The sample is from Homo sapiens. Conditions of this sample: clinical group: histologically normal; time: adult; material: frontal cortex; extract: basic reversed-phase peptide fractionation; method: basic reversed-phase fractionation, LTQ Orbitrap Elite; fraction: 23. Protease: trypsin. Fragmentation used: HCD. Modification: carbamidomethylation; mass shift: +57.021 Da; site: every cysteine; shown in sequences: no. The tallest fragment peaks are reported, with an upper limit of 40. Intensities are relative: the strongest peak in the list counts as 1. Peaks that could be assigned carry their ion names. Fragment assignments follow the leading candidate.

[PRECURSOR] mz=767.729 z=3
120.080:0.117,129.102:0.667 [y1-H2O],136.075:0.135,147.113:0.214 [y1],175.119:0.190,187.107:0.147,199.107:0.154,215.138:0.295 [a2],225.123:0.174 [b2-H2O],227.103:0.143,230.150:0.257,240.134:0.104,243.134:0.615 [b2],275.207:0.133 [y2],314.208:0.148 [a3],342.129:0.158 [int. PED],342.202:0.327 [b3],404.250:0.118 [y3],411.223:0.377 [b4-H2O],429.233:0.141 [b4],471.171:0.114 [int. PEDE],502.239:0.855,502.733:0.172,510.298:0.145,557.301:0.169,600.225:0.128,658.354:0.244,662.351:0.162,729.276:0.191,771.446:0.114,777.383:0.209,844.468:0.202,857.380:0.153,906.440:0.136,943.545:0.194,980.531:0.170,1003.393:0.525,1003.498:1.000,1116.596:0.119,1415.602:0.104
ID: [Acetyl]-SLVSVTKEGLELPEDEEEKK - 0.90
PTMs: acetylation on the N-terminus | Bond coverage: 6 of 19 | Neutral mass: 2300.165 Da